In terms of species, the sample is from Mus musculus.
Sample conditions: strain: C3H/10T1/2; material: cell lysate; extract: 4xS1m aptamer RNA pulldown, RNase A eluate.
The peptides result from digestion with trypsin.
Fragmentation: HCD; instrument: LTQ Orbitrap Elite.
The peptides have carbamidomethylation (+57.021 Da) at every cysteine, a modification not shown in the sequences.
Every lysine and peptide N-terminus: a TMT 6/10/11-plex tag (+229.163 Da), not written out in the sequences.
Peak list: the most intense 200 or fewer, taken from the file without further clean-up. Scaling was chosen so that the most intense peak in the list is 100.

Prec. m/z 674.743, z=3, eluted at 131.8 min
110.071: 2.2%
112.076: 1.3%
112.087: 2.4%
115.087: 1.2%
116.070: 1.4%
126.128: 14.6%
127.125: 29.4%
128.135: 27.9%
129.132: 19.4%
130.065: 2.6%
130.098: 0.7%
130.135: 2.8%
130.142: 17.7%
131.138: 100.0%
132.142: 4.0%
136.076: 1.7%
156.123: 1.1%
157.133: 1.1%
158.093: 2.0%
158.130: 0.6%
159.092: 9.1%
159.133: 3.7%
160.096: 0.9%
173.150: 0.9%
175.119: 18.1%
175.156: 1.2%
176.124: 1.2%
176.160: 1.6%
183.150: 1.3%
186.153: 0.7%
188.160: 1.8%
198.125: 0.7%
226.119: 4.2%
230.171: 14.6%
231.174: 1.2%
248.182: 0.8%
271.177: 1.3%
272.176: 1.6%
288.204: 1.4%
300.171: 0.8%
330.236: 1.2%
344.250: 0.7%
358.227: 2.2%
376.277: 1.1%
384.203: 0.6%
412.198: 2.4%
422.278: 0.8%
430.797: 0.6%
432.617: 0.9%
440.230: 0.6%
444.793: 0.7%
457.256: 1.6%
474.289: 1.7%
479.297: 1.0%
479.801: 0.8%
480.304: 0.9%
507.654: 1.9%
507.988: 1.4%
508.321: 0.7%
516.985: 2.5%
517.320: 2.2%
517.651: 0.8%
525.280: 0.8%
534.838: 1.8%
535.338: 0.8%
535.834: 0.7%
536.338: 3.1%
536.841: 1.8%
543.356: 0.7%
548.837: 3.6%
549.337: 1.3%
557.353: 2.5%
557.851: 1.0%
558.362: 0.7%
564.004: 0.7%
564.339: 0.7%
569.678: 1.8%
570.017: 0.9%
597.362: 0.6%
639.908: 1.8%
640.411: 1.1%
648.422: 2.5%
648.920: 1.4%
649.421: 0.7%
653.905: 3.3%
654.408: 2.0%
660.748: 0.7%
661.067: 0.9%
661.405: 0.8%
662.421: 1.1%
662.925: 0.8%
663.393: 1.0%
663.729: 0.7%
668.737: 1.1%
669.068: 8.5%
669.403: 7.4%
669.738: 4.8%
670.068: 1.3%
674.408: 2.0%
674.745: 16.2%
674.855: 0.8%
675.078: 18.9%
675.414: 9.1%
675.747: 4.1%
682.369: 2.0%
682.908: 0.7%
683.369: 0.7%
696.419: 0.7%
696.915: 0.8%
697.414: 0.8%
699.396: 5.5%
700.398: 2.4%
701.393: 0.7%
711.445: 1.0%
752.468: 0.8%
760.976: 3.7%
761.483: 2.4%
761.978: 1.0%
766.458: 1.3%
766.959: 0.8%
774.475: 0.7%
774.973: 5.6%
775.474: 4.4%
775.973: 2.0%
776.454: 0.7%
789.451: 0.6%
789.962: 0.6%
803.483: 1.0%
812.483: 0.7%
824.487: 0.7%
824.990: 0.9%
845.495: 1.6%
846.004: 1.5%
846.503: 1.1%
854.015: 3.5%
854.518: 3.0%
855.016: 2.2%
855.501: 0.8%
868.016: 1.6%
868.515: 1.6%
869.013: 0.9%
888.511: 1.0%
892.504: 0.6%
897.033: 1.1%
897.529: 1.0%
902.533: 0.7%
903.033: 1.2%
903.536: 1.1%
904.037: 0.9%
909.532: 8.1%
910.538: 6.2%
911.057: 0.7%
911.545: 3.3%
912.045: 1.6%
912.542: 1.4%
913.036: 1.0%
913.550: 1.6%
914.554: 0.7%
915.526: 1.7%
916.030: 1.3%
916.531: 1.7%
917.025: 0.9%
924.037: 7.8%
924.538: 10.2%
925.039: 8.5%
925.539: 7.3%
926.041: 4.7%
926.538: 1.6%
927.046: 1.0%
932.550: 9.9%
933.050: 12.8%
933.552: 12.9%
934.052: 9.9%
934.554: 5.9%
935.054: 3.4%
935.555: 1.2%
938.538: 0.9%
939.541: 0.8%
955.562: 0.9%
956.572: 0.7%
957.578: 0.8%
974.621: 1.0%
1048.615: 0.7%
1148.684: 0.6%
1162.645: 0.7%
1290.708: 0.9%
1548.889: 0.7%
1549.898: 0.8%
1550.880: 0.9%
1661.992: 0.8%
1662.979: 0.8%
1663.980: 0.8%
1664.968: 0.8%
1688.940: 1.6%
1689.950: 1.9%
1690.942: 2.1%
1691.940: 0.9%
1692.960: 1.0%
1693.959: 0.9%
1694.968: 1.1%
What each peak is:
175.119 y1
288.204 y2
474.289 y3
699.396 y5
812.483 y6
909.532 y7
358.227 b1
422.278 b3²⁺
957.578 b4
479.297 b4²⁺
557.353 b5²⁺
662.421 b7²⁺
774.973 b9²⁺
868.016 b10²⁺
924.538 b11²⁺
158.093 y1-NH3
271.177 y2-NH3
457.256 y3-NH3
682.369 y5-NH3
892.504 y7-NH3
1048.615 y8-NH3
1162.645 y9-NH3
1290.708 y10-NH3
824.487 y11-NH3²⁺
548.837 b5-NH3²⁺
597.362 b6-NH3²⁺
653.905 b7-NH3²⁺
766.458 b9-NH3²⁺
330.236 a1
668.737 precursor-H2O³⁺
669.068 precursor-NH3³⁺
674.745 precursor³⁺
198.125 int(PQ-CO)
226.119 int(PQ)
272.176 int(WI-CO)
300.171 int(WI)
412.198 int(PQW)
525.280 int(IPQW)
112.087 immonium R-NH3
159.092 immonium W
230.171 whole tag
126.128 reporter ion
127.125 reporter ion
128.135 reporter ion
129.132 reporter ion
130.135 reporter ion
130.142 reporter ion
131.138 reporter ion
132.142 reporter ion M+1
160.096 immonium W M+1
176.124 y1 M+1
231.174 whole tag M+1
479.801 b4²⁺ M+1
480.304 b4²⁺ M+2
549.337 b5-NH3²⁺ M+1
557.851 b5²⁺ M+1
654.408 b7-NH3²⁺ M+1
662.925 b7²⁺ M+1
669.403 precursor-NH3³⁺ M+1
669.738 precursor-NH3³⁺ M+2
670.068 precursor-NH3³⁺ M+3
675.078 precursor³⁺ M+1
675.414 precursor³⁺ M+2
675.747 precursor³⁺ M+3
683.369 y5-NH3 M+1
700.398 y5 M+1
766.959 b9-NH3²⁺ M+1
775.474 b9²⁺ M+1
775.973 b9²⁺ M+2
824.990 y11-NH3²⁺ M+1
868.515 b10²⁺ M+1
869.013 b10²⁺ M+2
910.538 y7 M+1
911.545 y7 M+2
912.542 y7 M+3
925.039 b11²⁺ M+1
925.539 b11²⁺ M+2
926.041 b11²⁺ M+3
Leading candidate: QKQNRPIPQWIR, near certain
Bonds covered: 9 of 11
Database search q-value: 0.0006
Observed mass: 2021.207 Da
Order taken from the database: K2-Q3, P8-Q9